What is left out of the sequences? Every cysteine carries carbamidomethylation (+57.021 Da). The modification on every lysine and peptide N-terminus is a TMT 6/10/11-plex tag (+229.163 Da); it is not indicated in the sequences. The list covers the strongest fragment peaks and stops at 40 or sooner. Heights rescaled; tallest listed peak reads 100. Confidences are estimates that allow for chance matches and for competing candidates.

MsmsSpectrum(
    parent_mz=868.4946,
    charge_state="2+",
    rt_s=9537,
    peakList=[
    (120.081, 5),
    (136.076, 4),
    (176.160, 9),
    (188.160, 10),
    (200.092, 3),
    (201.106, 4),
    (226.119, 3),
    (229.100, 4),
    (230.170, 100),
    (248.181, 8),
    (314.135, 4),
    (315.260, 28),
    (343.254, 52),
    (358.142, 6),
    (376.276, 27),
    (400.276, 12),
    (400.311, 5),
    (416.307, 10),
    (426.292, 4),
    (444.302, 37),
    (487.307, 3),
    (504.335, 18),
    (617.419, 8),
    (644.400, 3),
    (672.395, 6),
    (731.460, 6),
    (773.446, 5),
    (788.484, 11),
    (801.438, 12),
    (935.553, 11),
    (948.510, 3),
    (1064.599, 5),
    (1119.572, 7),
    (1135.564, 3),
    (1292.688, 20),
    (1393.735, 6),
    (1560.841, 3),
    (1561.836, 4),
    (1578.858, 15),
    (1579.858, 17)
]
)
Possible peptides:
* LTPMEFGNLQK: confident
Modified residues: only the fixed ones | Chemical formula: C73[13C]8H132N16[15N]2O21S | Monoisotopic mass: 1734.9744 Da | Error: +0.1 ppm | Bonds covered: 9 of 10 | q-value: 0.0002 | Taxon: Homo sapiens | Neutral mass: 1734.975 Da | Residues the ladder does not order: P3-M4
Assigned peaks:
376.28  y1+
504.34  y2+
617.42  y3+
731.46  y4+
788.48  y5+
935.55  y6+
1064.60  y7+
1292.69  y9+
1393.74  y10+
343.25  b1+
444.30  b2+
672.40  b4+
801.44  b5+
948.51  b6+
1119.57  b8+
487.31  y2-NH3+
426.29  b2-H2O+
315.26  a1+
416.31  a2+
644.40  a4+
773.45  a5+
201.11  internal PM-CO
229.10  internal PM
358.14  internal PME
120.08  imm(F)
230.17  whole tag

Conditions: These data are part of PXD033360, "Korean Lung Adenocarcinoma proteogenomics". Sample species: Homo sapiens. Conditions of this sample: material: lung tissue; clinical group: never-smoker lung adenocarcinoma without EGFR or ALK alteration; extract: tryptic peptides, high-pH reversed-phase fraction, global proteome; fraction: 19. Proteins were digested with trypsin. MS/MS on Q Exactive, fragmentation by HCD.